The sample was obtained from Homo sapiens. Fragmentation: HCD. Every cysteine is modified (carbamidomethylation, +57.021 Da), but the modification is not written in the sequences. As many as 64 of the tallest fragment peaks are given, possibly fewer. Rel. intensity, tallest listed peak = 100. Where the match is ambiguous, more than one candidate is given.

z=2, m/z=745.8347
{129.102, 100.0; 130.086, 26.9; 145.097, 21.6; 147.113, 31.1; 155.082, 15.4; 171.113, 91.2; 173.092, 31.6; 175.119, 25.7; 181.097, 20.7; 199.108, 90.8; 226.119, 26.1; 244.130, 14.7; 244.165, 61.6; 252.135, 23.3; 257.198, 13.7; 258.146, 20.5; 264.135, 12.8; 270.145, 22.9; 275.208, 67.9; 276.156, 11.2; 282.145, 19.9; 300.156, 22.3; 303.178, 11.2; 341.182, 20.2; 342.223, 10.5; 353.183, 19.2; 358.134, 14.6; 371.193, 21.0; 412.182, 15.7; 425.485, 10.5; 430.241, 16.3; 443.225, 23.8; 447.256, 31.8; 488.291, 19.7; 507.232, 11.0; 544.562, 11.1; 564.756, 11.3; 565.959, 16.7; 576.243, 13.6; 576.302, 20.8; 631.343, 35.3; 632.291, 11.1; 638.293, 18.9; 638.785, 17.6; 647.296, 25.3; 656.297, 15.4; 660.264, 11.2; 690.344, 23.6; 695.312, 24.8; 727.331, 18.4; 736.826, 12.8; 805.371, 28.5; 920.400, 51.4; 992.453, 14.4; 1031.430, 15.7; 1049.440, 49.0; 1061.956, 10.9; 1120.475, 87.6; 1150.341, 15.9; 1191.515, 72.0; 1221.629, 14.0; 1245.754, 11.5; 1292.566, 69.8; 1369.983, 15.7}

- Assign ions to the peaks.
  147.113  y1+
275.208  y2+
447.256  y4+
576.302  y5+
690.344  y6+
805.371  y7+
920.400  y8+
1049.440  y9+
1120.475  y10+
1191.515  y11+
1292.566  y12+
695.312  y13++
199.108  b2+
300.156  b3+
371.193  b4+
129.102  y1-H2O+
130.086  y1-NH3+
257.198  y2-H2O+
1031.430  y9-H2O+
181.097  b2-H2O+
282.145  b3-H2O+
353.183  b4-H2O+
171.113  a2+
736.826  precursor-H2O++
145.097  int TA-CO
155.082  int TA-H2O
173.092  int TA
244.130  int DK
252.135  int PTA-H2O
270.145  int PTA
341.182  int PTAA

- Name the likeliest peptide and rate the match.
  TPTAAEDDNEGDKK
Match confidence: secure, 99%

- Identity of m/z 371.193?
  m/z 371.193 corresponds to b4+, i.e. the first 4 residues (TPTA), charge 1+.